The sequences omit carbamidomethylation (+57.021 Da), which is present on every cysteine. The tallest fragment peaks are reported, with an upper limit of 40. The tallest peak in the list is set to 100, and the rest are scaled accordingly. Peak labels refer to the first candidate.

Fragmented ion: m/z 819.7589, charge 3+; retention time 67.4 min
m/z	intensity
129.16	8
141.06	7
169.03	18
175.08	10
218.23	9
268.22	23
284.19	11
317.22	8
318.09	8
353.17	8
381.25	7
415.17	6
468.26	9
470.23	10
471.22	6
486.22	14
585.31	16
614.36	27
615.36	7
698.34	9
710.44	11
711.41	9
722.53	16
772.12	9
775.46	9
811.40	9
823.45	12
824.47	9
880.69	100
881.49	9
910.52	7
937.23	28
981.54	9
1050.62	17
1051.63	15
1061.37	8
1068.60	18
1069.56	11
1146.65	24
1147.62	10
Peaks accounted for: y1-H2O (129.16), a2 (175.08), y2 (218.23), y3 (317.22), b3 (318.09), b4 (415.17), b5-H2O (468.26), b5 (486.22), b6 (585.31), y6 (614.36), y6 iso1 (615.36), b7 (698.34), y18(2+) (880.69), y19(2+) (937.23), y11-NH3 (1050.62)
Call: SDDPAVIPGGPEVRPALGDPAEVAK, probability 0.90
Molecular formula: C107H173N29O37
Theoretical neutral mass: 2456.2547 Da
Error: +0.1 ppm
Intensity explained: 49%
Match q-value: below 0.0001
Order not fixed by the main ion series: S1-D3, P8-D19, P20-E22, A24-K25

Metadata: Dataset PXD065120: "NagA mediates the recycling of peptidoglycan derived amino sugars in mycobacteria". Taxonomy: Mycolicibacterium smegmatis. Sample details: material: whole cells; medium: Middlebrook 7H9; time: mid-exponential phase (OD600 0.8); genotype: wild type. Enzymatic digestion was performed using trypsin. MS instrument: Orbitrap Fusion. Fragments were measured at unit resolution, so match them within 0.5 m/z.